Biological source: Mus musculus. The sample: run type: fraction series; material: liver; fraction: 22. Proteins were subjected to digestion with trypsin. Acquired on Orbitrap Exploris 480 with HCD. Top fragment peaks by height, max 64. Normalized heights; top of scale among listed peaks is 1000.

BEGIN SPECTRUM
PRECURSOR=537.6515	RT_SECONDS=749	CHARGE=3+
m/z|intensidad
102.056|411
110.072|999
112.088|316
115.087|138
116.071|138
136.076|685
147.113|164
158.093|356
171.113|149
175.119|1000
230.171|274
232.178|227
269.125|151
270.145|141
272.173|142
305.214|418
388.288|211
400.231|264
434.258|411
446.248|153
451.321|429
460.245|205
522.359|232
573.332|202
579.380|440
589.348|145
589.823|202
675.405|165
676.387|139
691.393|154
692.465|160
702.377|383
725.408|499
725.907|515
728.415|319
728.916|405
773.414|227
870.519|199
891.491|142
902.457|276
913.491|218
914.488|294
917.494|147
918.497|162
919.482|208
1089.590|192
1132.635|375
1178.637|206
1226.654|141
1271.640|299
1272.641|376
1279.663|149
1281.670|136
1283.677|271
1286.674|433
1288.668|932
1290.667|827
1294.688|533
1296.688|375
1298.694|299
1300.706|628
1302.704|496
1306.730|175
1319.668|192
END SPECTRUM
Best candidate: [+304.2071]-EREAELGAK[+304.2071] (0.99)
Mods: a TMTpro tag on the N-terminus and a TMTpro tag on K9
Calculated mass: 1609.9285 Da
Share of listed intensity explained: 24%
Protein: Polyadenylate-binding protein (Pabpc4, Q6PHQ9)
Residues whose order the peaks leave open: R2-E5
Explained peaks: 579.380 = y3, 451.321 = y1, 305.214 = cleaved tag, 102.056 = immonium E, 434.258 = b1, 702.377 = b3-NH3, 112.088 = immonium R-NH3, 902.457 = b5-NH3, 522.359 = y2, 773.414 = b4-NH3, 919.482 = b5, 460.245 = b5 2+, 573.332 = b2-NH3, 1089.590 = b7, 692.465 = y4, 589.348 = y8 2+, 891.491 = a5